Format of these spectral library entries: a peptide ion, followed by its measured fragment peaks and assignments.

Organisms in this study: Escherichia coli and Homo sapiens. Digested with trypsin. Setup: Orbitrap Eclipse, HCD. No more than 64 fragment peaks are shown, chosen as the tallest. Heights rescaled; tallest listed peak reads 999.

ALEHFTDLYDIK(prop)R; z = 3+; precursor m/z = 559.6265
110.071 = 106 <immonium H>
119.049 = 48
120.081 = 283 <immonium F>
129.102 = 65
136.076 = 999 <immonium Y>
140.107 = 194
157.133 = 139 <a(2)>
173.128 = 74
175.119 = 268 <y(1)>
181.549 = 112
185.128 = 64 <b(2)>
197.128 = 50
201.123 = 115 <int(DL-CO)>
214.155 = 43
219.149 = 72
229.118 = 38 <int(DL)>
245.128 = 52
247.144 = 95
249.098 = 41 <int(EH-H2O)>
251.103 = 41 <int(YD-CO)>
267.109 = 96 <int(EH)>
279.098 = 77 <int(YD)>
285.135 = 45 <int(HF)>
290.150 = 223
310.163 = 55
342.213 = 107 <y(2)-NH3>
359.240 = 257 <y(2)>
361.223 = 66
375.710 = 39 <y(5)++>
389.218 = 114
442.228 = 39
450.736 = 43
451.231 = 129 <b(4)>
472.324 = 424 <y(3)>
501.209 = 75 <int(HFTD)>
571.309 = 39
587.351 = 901 <y(4)>
598.298 = 79 <b(5)>
599.301 = 95
619.319 = 713
630.251 = 46
631.254 = 52
684.329 = 78
708.381 = 36
719.389 = 48
732.403 = 411 <y(5)-H2O>
744.338 = 40
750.414 = 310 <y(5)>
751.416 = 379
796.361 = 37 <b(7)-H2O>
797.365 = 69
814.372 = 352 <b(7)>
815.375 = 494
831.471 = 202
884.521 = 39
899.461 = 37 <a(8)>
900.465 = 69
910.449 = 40
927.454 = 164 <b(8)>
928.458 = 331
978.536 = 91
989.529 = 43
1206.546 = 42
1207.549 = 59
Confidence in the match: very likely, 90%